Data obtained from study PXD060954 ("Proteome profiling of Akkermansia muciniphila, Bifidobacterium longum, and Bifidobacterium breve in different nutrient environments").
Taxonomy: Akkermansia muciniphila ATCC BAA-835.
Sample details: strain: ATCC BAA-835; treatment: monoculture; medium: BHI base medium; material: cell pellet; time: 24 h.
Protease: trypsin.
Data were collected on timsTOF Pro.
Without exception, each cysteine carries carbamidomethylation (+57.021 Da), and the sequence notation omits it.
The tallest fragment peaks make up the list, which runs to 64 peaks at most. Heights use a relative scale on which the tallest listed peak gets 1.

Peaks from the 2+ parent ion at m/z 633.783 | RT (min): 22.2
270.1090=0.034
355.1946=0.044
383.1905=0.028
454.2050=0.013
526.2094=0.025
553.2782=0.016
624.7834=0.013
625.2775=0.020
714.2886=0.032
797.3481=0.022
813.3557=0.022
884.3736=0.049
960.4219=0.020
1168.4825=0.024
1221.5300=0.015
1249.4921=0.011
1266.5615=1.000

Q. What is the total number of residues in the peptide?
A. 11 residues.

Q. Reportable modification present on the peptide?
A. Nope.

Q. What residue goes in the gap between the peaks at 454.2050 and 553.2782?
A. With a residue mass of 99.0684, valine (V) matches the gap of 99.0732.

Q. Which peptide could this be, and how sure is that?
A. PGDLSDEVFCK
Est. probability: 0.99

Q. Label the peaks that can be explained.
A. 270.1090 is b3 | 355.1946 is a4 | 383.1905 is b4 | 454.2050 is y3 | 553.2782 is y4 | 624.7834 is precursor-H2O²⁺ | 625.2775 is precursor-NH3²⁺ | 714.2886 is b7 | 797.3481 is y6 | 813.3557 is b8 | 884.3736 is y7 | 960.4219 is b9 | 1266.5615 is precursor

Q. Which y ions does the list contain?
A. y3, y4, y6 and y7.

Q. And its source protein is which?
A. Uncharacterized oxidoreductase YghA (Amuc_0777, B2UQ76), residues 111 to 121.